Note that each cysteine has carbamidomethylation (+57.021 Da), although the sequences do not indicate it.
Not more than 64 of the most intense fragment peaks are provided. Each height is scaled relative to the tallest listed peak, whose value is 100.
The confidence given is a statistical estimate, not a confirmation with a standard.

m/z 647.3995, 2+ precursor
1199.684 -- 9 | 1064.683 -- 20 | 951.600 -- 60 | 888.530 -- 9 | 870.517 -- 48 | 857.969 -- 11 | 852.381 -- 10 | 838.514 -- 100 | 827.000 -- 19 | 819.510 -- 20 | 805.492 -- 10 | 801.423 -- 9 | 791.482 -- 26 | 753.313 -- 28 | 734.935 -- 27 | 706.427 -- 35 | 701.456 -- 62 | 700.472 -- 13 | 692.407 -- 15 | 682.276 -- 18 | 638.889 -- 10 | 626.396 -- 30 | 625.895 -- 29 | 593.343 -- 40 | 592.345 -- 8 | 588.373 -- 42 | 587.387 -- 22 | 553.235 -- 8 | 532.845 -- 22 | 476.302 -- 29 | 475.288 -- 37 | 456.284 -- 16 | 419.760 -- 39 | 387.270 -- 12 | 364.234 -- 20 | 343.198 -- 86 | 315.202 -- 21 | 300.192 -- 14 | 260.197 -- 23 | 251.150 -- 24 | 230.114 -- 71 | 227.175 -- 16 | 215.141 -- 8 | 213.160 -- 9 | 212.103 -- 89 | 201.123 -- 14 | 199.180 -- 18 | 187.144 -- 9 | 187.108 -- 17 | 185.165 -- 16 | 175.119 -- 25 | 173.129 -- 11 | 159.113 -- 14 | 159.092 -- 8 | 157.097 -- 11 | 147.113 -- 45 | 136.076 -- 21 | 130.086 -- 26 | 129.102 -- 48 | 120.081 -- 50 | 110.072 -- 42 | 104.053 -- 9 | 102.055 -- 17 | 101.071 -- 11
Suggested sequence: [Carbamyl]-SVILHLLSQLK
Match probability: 99%
Calculated mass: 1292.7816 Da
Mass error: +2.2 ppm
Bonds covered: 8 of 10
Source protein: Oxysterol-binding protein-related protein 11 (OSBPL11, Q9BXB4)
Protein positions: 368-378
Neutral mass: 1292.784 Da
Ions assigned:
147.113,y1 +K
260.197,y2 +L
475.288,y4 +SQ
588.373,y5 +L
701.456,y6 +L
838.514,y7 +H
419.760,y7 2+
951.600,y8 +L
476.302,y8 2+
1064.683,y9 +I
532.845,y9 2+
230.114,b2 +[Carbamyl]-SV
343.198,b3 +I
456.284,b4 +L
593.343,b5 +H
706.427,b6 +L
819.510,b7 +L
129.102,y1-H2O
130.086,y1-NH3
212.103,b2-H2O
888.530,b8-H2O
315.202,a3
638.889,precursor-NH3 2+
173.129,internal LS-CO
185.165,internal VI-CO
199.180,internal IL-CO
201.123,internal LS
213.160,internal VI
227.175,internal IL
251.150,internal LH
364.234,internal ILH
101.071,immonium Q
110.072,immonium H

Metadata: This sample is of Homo sapiens origin. The protease used was trypsin. Dissociation method: HCD.